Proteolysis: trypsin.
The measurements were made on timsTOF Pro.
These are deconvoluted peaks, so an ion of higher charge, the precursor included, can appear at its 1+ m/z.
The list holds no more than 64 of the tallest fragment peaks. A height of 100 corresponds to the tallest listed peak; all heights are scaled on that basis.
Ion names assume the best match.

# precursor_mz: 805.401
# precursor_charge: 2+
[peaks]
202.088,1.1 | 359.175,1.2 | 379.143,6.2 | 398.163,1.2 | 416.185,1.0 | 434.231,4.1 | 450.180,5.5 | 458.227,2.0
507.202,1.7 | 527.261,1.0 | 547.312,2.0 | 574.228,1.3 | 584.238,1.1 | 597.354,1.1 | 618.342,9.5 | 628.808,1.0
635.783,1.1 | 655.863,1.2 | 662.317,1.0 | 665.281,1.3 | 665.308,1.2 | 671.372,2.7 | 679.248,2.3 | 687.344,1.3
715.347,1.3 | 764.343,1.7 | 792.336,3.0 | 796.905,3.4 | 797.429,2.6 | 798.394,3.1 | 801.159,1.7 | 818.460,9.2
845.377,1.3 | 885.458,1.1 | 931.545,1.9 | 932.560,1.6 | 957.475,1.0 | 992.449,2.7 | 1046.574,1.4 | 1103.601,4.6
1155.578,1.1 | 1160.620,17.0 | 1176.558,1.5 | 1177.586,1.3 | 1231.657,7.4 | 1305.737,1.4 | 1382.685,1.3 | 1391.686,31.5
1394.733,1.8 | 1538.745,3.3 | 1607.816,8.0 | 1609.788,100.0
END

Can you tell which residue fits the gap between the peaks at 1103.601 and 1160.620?
Gap 57.019: glycine (G), residue mass 57.021.

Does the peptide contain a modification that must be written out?
Yes (carbamidomethylation on C3 and lactylation on K9).

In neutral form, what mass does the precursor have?
1608.787 Da, i.e. (m/z − 1.00728) × 2.

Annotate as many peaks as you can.
  1609.788 precursor
  1391.686 y13
  1160.620 y11
  618.342 y6
  818.460 y7
  1231.657 y12
  379.143 b3
  450.180 b4
  1103.601 y10
  434.231 y4
  1538.745 y14
  792.336 b8
  992.449 b9
  679.248 b7
  547.312 y5
  931.545 y8
  764.343 a8
  507.202 b5
  1176.558 b11
  1046.574 y9
  687.344 y13-H2O++

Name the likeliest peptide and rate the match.
AFC(cam)AGGDIK(lac)ALSEAK
ID confidence: 0.90
Also possible: none

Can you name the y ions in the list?
y4, y5, y6, y7, y8, y9, y10, y11, y12, y13 and y14.

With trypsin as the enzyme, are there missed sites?
Count: 0.

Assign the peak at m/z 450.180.
That peak, m/z 450.180, is b4: the first 4 residues (AFCA), charge 1+.

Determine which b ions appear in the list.
b3, b4, b5, b7, b8, b9 and b11.